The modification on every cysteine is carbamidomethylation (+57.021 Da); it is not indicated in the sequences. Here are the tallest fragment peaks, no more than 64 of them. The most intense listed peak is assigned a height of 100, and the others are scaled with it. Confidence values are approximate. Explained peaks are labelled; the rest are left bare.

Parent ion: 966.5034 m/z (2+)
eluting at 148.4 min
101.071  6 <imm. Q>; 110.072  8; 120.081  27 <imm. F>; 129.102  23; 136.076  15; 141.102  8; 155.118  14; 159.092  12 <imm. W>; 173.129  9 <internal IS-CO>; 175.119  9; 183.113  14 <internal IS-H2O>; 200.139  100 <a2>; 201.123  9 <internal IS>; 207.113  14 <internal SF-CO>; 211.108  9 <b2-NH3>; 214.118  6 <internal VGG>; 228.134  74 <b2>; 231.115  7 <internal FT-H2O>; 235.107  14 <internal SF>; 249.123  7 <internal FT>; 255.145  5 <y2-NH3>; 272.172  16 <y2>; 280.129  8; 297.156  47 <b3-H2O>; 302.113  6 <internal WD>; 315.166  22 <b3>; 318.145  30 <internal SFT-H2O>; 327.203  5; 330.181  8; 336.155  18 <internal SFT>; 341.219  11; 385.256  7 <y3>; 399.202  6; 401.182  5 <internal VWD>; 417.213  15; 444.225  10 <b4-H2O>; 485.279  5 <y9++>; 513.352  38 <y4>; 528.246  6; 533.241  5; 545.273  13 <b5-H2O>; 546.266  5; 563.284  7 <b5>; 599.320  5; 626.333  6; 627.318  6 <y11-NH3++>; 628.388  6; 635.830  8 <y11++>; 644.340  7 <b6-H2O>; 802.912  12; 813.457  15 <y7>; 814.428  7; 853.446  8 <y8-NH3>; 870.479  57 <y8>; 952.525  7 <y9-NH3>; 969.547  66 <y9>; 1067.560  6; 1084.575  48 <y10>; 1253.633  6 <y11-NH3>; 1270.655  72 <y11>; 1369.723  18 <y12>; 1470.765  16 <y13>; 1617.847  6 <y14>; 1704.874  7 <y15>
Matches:
1. NISFTVWDVGGQDKIRP: 99%
Mods: none
Theoretical neutral mass: 1930.9901 Da
Mass error: +1.1 ppm
Backbone bonds with an ion: 12 of 16

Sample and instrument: organism=Homo sapiens. Fragmentation used: HCD.